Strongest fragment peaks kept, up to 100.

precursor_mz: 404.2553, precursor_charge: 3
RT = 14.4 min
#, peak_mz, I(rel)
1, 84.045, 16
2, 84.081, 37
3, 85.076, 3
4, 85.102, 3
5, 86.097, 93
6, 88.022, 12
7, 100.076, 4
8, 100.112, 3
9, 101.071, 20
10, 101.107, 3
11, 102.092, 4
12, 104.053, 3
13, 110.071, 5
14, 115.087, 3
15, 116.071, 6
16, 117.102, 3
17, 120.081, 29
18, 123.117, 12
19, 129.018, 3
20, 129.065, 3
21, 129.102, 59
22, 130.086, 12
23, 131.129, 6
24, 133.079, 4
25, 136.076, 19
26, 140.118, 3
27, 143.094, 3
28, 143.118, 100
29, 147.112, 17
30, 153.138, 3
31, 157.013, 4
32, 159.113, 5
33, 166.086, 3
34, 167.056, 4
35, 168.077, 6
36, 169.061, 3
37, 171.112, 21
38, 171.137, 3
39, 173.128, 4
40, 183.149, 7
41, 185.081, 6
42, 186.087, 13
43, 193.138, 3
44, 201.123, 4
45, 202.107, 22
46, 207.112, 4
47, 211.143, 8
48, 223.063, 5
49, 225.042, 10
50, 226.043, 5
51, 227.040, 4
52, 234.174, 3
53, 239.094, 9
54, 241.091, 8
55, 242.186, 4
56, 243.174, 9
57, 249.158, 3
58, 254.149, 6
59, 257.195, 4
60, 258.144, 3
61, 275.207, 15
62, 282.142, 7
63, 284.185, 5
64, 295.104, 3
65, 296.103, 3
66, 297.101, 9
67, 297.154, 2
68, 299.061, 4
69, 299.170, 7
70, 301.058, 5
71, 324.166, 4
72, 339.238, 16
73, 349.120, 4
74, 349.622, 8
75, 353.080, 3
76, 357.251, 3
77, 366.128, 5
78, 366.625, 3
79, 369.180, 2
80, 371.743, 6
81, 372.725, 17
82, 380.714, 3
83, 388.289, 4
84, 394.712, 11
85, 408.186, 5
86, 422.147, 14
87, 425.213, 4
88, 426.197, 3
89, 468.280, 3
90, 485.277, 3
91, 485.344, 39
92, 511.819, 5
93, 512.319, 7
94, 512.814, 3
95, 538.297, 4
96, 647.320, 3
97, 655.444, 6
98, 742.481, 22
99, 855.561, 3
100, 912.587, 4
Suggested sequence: AVQGISGLPLKK
Probability: 0.99
Modifications: none | Chemical formula: C55H99N15O15 | Calculated mass: 1209.7445 Da | Intensity explained: 56% | Bonds covered: 9 of 11 | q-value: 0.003 | Source protein: Pre-rRNA-processing protein TSR1 homolog (TSR1, Q2NL82) | Protein's organism: Homo sapiens | Order taken from the database: A1-V2, G7-L8
Annotation:
147.112	y1 +K
275.207	y2 +K
388.289	y3 +L
485.344	y4 +P
243.174	y4^2
655.444	y6 +GL
742.481	y7 +S
371.743	y7^2
855.561	y8 +I
912.587	y9 +G
171.112	b2 +AV
299.170	b3 +Q
129.102	y1-18
130.086	y1-17
257.195	y2-18
511.819	y10-18^2
512.319	y10-17^2
282.142	b3-17
538.297	b6-18
143.118	a2
258.144	internal-GIS
339.238	internal-PLK
84.045	imm. Q-17
84.081	imm. K-17
86.097	imm. L/I
101.071	imm. Q
101.107	imm. K

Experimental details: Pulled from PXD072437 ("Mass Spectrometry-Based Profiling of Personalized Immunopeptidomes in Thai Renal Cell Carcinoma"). Derived from Homo sapiens. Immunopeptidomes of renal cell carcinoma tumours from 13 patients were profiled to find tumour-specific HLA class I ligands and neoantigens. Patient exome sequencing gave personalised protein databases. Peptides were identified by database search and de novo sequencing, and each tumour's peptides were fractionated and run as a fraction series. Recorded for this sample: material: kidney tumour tissue; clinical group: renal cell carcinoma; extract: HLA class I immunopeptides (W6/32 immunoprecipitation); fraction: 2. Sample preparation did not include digestion with a protease. MS/MS acquired on Q Exactive HF.